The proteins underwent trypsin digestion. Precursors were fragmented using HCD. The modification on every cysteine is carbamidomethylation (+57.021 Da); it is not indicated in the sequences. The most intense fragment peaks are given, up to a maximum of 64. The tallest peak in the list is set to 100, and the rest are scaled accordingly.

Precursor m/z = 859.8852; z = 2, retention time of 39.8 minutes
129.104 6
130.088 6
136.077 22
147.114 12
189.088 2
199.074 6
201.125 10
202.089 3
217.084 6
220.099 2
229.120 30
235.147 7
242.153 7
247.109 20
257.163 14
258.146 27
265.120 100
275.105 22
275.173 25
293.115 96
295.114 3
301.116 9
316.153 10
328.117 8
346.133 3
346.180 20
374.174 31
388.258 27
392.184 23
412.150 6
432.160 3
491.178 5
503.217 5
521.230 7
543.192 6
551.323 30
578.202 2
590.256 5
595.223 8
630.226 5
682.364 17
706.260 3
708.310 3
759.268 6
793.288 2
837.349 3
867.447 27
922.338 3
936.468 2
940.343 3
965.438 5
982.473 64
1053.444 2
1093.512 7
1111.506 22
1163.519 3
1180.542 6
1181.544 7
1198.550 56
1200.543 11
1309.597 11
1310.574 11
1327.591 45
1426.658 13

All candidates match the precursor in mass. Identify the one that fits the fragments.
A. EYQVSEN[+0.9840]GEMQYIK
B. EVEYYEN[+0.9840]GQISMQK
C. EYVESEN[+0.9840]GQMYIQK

Candidate C: EYVESEN[+0.9840]GQMYIQK. The matched b and y ions number 5 for A, 5 for B and 13 for C.

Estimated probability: 99%
Fragment assignments: 129.104: y1-H2O, 130.088: y1-NH3, 136.077: imm Y, 147.114: y1, 189.088: ES-CO internal, 199.074: ES-H2O internal, 201.125: VE-CO internal, 217.084: ES internal, 229.120: VE internal, 242.153: IQ internal, 257.163: y2-H2O, 258.146: y2-NH3, 265.120: a2, 275.105: b2-H2O, 275.173: y2, 293.115: b2, 295.114: MY internal, 301.116: N[+0.9840]GQ internal, 316.153: VES internal, 374.174: b3-H2O, 388.258: y3, 392.184: b3, 432.160: N[+0.9840]GQM internal, 503.217: b4-H2O, 521.230: b4, 551.323: y4, 590.256: b5-H2O, 682.364: y5, 867.447: y7, 965.438: y8-NH3, 982.473: y8, 1093.512: y9-H2O, 1180.542: y10-H2O, 1181.544: y10-H2O isotope, 1198.550: y10, 1310.574: y11-NH3, 1327.591: y11, 1426.658: y12